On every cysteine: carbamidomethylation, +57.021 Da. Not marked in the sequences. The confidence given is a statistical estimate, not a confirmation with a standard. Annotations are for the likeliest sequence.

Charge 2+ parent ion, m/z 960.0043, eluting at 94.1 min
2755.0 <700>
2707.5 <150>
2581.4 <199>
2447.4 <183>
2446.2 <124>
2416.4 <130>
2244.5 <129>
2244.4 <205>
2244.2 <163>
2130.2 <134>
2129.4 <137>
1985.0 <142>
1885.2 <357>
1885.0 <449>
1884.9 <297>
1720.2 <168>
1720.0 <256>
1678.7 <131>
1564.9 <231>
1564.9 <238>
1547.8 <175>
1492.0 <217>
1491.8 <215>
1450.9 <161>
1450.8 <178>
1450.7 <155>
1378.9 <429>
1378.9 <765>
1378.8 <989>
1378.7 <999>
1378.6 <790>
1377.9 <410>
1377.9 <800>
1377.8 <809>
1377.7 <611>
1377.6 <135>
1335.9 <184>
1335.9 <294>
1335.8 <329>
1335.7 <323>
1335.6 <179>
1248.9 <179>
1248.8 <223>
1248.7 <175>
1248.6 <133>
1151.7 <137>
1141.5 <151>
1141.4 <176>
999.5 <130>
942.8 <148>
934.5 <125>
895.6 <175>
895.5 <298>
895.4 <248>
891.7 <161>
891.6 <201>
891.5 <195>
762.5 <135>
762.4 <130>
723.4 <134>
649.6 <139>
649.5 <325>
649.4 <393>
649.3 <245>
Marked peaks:
1141.5,b10-H2O
1151.7,y9
1377.8,y11
Sequence: SLLDIPEYVEIEENKK
Est. probability: 0.60
Precursor neutral mass: 1917.994 Da

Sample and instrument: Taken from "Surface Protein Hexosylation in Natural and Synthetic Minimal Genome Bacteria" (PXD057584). The study's record names Mycoplasmoides genitalium G37 and Mycoplasma mycoides subsp. capri str. GM12. Sample details: strain: JCVI-Syn3A; material: membrane-enriched cell fraction; genotype: synthetic minimal genome; medium: SP4 medium with 3 mg/mL maltose; time: stationary phase; extract: trypsin/Lys-C digest, C18 cleanup. Proteolysis was carried out with trypsin. What were the spectra measured on? LTQ Orbitrap Velos Pro. MS2 resolution: low (0.5 m/z tolerance).